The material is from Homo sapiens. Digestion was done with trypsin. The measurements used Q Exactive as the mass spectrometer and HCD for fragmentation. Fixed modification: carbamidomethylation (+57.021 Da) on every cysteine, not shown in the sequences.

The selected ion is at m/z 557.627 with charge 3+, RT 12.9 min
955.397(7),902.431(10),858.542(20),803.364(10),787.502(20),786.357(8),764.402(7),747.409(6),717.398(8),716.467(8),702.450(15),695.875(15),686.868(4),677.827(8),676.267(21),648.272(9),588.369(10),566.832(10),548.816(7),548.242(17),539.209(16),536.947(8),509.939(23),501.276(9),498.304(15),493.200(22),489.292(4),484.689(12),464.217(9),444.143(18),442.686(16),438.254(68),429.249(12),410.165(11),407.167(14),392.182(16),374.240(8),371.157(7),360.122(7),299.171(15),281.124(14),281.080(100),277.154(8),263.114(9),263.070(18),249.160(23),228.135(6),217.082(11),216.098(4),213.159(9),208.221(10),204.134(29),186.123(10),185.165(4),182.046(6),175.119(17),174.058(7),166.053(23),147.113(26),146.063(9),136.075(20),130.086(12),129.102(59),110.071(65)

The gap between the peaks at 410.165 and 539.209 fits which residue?
Spacing 129.044 -> glutamate (E), residue mass 129.043.

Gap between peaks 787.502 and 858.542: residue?
The separation is 71.040, consistent with alanine (A) at residue mass 71.037.

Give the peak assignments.
m/z 110.07: imm H
m/z 129.10: y1-H2O
m/z 130.09: y1-NH3
m/z 147.11: y1
m/z 186.12: y2-H2O
m/z 204.13: y2
m/z 228.14: int GIG
m/z 263.11: b2-H2O
m/z 281.12: b2
m/z 374.24: y4
m/z 407.17: b6(2+)
m/z 410.17: b3
m/z 442.69: b7(2+)
m/z 498.30: y10(2+)
m/z 509.94: y14(3+)
m/z 539.21: b4
m/z 566.83: y11(2+)
m/z 588.37: y6
m/z 648.27: a5
m/z 676.27: b5
m/z 677.83: b12(2+)
m/z 686.87: y13-H2O(2+)
m/z 695.88: y13(2+)
m/z 716.47: y7
m/z 764.40: y14(2+)
m/z 787.50: y8
m/z 858.54: y9
m/z 955.40: b8

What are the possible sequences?
(+42.01)-THEEHHAAKTLGIGK (prob. 0.99)